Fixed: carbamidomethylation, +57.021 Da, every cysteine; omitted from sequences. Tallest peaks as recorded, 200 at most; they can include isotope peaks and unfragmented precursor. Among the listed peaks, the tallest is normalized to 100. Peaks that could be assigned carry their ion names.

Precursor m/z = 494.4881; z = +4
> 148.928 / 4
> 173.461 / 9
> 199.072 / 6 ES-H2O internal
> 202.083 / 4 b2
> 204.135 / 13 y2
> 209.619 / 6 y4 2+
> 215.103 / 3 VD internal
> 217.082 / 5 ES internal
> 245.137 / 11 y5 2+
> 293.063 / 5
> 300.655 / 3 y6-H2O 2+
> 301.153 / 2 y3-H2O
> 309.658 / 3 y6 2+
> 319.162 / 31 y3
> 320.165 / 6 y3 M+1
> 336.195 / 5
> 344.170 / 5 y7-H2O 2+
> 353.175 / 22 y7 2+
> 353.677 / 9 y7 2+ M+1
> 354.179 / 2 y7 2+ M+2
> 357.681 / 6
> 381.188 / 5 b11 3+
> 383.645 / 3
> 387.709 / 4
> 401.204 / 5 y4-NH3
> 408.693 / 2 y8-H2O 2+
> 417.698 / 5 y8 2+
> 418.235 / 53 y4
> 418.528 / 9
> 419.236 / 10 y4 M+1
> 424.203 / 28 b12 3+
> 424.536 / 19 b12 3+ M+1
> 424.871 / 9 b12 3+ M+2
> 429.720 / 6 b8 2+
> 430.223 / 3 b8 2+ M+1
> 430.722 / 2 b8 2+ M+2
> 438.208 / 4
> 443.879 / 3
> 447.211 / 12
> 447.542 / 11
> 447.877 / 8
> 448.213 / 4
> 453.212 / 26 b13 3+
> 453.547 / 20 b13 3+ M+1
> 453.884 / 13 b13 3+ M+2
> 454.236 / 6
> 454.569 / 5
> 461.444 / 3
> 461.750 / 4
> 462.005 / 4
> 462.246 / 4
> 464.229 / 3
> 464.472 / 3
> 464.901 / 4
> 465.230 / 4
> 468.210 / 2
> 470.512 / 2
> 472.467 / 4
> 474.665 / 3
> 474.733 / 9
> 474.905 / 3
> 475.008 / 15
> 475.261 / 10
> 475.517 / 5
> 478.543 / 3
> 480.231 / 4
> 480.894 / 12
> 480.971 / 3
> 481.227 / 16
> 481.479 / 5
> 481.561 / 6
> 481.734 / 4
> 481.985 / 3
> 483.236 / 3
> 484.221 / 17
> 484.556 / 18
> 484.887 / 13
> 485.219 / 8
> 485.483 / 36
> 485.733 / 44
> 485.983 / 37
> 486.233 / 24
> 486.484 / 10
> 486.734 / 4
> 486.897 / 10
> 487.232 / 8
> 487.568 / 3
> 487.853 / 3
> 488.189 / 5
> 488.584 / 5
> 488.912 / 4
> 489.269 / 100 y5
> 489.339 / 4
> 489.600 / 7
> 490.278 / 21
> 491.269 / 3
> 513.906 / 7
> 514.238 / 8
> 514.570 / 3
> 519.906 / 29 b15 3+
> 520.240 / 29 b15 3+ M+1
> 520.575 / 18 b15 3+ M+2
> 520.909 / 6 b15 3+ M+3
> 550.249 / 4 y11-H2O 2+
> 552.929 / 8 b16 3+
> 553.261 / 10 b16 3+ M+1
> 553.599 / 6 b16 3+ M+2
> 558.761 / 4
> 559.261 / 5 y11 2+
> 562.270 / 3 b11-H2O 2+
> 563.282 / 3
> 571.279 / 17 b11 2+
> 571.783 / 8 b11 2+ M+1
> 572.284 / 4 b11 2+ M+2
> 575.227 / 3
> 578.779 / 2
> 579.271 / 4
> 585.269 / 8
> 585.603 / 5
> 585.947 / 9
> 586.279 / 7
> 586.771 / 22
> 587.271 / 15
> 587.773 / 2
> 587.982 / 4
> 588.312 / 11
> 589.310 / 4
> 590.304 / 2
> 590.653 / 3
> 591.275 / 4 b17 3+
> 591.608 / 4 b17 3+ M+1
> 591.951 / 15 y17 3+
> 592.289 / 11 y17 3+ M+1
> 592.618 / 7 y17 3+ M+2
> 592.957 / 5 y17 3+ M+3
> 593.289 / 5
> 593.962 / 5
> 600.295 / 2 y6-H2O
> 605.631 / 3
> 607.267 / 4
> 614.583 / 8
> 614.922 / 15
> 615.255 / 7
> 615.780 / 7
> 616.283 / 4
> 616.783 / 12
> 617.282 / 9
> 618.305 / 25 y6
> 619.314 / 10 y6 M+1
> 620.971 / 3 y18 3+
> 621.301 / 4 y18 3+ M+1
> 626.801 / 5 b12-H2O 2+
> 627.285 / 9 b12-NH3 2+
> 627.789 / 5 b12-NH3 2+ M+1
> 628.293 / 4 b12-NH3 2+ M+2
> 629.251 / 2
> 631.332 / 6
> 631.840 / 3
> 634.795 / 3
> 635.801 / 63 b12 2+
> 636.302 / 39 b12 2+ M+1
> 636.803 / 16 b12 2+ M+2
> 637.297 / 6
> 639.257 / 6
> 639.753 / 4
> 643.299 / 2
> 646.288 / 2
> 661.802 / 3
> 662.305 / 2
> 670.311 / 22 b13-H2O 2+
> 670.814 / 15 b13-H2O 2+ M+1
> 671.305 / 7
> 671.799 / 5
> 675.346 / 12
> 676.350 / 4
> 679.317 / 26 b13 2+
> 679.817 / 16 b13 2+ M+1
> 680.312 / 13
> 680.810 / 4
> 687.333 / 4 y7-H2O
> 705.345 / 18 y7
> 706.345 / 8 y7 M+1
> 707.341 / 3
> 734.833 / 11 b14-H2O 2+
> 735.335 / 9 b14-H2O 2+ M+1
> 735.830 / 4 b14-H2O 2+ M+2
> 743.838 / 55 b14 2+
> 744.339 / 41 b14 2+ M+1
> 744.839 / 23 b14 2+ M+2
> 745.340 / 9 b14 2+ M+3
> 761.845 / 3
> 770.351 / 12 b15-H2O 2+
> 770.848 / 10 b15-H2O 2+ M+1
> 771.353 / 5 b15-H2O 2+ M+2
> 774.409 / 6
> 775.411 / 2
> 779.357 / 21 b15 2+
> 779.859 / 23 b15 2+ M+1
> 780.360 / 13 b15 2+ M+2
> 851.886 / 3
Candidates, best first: {"NSLKGDKDPGEESEAVDGK": "confident, 99%"}
Formula: C80H131N23O35; Precursor error: +2.8 ppm; Bonds covered: 10 of 18; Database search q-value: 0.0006; Protein's organism: Mus musculus

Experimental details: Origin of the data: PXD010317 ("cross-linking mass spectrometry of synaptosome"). Species: Mus musculus. Cross-linking mass spectrometry with the MS-cleavable cross-linker DSSO was used to map protein-protein interactions and complex architecture in synaptosome and microsome fractions from mouse hippocampus and cerebellum. Each preparation was fractionated by strong cation exchange and the later, higher-charged fractions were analysed by LC-MS. The sample: run type: fraction series; strain: C57BL/6; material: cerebellum; extract: synaptosome fraction; treatment: DSSO cross-linking; fraction: SCX fraction 18. Peptides were produced with trypsin as the protease. Tandem mass spectra were obtained on LTQ Orbitrap Elite by means of CID fragmentation.